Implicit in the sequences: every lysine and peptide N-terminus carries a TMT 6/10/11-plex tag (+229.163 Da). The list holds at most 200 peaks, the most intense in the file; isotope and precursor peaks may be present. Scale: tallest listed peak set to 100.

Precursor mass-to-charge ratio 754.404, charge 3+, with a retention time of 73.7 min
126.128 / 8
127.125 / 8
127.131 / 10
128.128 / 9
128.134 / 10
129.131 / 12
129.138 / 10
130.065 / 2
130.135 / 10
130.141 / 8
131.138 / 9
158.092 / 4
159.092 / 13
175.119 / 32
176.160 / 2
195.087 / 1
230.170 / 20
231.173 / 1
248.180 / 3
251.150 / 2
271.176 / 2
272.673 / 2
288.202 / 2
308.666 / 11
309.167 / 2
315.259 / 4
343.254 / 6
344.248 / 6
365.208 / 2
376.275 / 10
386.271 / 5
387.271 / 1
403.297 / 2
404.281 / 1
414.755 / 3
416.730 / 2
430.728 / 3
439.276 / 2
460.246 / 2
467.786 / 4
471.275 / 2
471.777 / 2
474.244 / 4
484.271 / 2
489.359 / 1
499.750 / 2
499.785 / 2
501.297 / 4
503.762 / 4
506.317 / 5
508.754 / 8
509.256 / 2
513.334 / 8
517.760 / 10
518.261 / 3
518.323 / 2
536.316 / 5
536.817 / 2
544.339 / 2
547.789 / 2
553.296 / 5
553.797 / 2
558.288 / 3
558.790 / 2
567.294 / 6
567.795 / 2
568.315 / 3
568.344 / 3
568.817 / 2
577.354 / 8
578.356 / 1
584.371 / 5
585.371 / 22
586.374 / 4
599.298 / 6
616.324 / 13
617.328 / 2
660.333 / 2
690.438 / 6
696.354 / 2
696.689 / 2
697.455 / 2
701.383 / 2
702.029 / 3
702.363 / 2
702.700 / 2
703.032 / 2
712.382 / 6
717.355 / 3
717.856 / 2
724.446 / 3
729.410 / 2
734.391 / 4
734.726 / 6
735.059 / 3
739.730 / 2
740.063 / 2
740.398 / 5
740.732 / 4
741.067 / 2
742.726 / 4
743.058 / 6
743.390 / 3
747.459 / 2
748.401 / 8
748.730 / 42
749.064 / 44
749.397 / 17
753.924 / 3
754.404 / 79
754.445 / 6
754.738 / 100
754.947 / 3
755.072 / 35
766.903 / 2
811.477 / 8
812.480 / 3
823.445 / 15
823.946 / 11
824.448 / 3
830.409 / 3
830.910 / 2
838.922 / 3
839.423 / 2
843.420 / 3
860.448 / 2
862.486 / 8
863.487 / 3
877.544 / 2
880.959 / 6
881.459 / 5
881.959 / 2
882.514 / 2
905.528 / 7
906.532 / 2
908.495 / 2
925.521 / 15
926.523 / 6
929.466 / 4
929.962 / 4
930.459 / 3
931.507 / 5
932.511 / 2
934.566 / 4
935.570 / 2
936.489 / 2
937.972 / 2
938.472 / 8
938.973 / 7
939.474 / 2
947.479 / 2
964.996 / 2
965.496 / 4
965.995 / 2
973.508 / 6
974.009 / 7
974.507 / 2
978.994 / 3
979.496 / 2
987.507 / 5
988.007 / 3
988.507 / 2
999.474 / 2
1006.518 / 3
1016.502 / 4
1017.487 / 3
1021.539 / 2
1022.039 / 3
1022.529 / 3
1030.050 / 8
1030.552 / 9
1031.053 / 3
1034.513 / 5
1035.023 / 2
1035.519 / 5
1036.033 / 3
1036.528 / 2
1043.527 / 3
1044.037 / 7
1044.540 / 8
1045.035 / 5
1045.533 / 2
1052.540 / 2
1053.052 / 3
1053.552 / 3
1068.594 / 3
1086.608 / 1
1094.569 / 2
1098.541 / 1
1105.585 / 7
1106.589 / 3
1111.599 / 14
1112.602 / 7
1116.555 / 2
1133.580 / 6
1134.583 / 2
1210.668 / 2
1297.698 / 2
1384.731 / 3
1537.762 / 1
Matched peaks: 126.128 reporter ion; 127.125 reporter ion; 127.131 reporter ion; 128.128 reporter ion; 128.134 reporter ion; 129.131 reporter ion; 129.138 reporter ion; 130.135 reporter ion; 130.141 reporter ion; 131.138 reporter ion; 158.092 y1-NH3; 159.092 immonium W; 175.119 y1; 230.170 cleaved tag; 231.173 cleaved tag isotope; 251.150 b2²⁺; 271.176 y2-NH3; 288.202 y2; 308.666 b3²⁺; 309.167 b3²⁺ isotope; 365.208 b4²⁺; 386.271 b1; 387.271 b1 isotope; 414.755 y7²⁺; 430.728 b5²⁺; 471.777 y8²⁺; 474.244 b6²⁺; 484.271 b2-NH3; 501.297 b2; 508.754 b7-H2O²⁺; 509.256 b7-H2O²⁺ isotope; 517.760 b7²⁺; 518.261 b7²⁺ isotope; 558.288 b8-H2O²⁺; 558.790 b8-H2O²⁺ isotope; 567.294 b8²⁺; 567.795 b8²⁺ isotope; 568.344 y5-NH3; 585.371 y5; 586.374 y5 isotope; 599.298 b3-NH3; 616.324 b3; 617.328 b3 isotope; 660.333 b9²⁺; 701.383 y12²⁺; 712.382 b4-NH3; 717.355 b10²⁺; 717.856 b10²⁺ isotope; 724.446 y6-NH3; 729.410 b4; 748.401 p-H2O³⁺; 748.730 p-NH3³⁺; 749.064 p-NH3³⁺ isotope; 749.397 p-NH3³⁺ 2nd isotope; 754.404 p³⁺; 754.738 p³⁺ isotope; 755.072 p³⁺ 2nd isotope; 766.903 y13²⁺; 811.477 y7-NH3; 812.480 y7-NH3 isotope; 823.445 y14²⁺; 823.946 y14²⁺ isotope; 824.448 y14²⁺ 2nd isotope; 830.409 b12-NH3²⁺; 830.910 b12-NH3²⁺ isotope; 838.922 b12²⁺; 839.423 b12²⁺ isotope; 843.420 b5-NH3; 860.448 b5; 880.959 y15²⁺; 881.459 y15²⁺ isotope; 881.959 y15²⁺ 2nd isotope; 925.521 y8-NH3; 926.523 y8-NH3 isotope; 929.466 b6-H2O; 937.972 b14²⁺; 938.472 y16²⁺; 938.973 y16²⁺ isotope; 939.474 y16²⁺ 2nd isotope; 947.479 b6; 978.994 b15-NH3²⁺; 979.496 b15-NH3²⁺ isotope; 987.507 b15²⁺; 988.007 b15²⁺ isotope; 988.507 b15²⁺ 2nd isotope; 1006.518 a7; 1016.502 b7-H2O; 1017.487 b7-NH3; 1034.513 b7; 1035.519 b7 isotope; 1036.528 b7 2nd isotope; 1105.585 a8; 1106.589 a8 isotope; 1111.599 y9-NH3; 1112.602 y9-NH3 isotope; 1116.555 b8-NH3; 1133.580 b8; 1134.583 b8 isotope; 1210.668 y10-NH3; 1297.698 y11-NH3; 1384.731 y12-NH3
Top candidate: RDDLMSSVWNSRPTVLR, 99%
Chemical formula: C94[13C]4H162N29[15N]O29S
Monoisotopic mass: 2260.1949 Da
Organism: Drosophila melanogaster
Measured neutral mass: 2260.190 Da
Stretches of unproven order: S11-R12, P13-T14

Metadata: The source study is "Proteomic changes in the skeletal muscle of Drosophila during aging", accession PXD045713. The sample was obtained from Drosophila melanogaster. The sample: run type: fraction series; strain: w1118; material: thorax (skeletal muscle), male; mixed conditions: age 1 week and 8 weeks; fraction: 1. Digestion of the proteins employed trypsin. Instrument used: Orbitrap Fusion. Fragmentation used: HCD.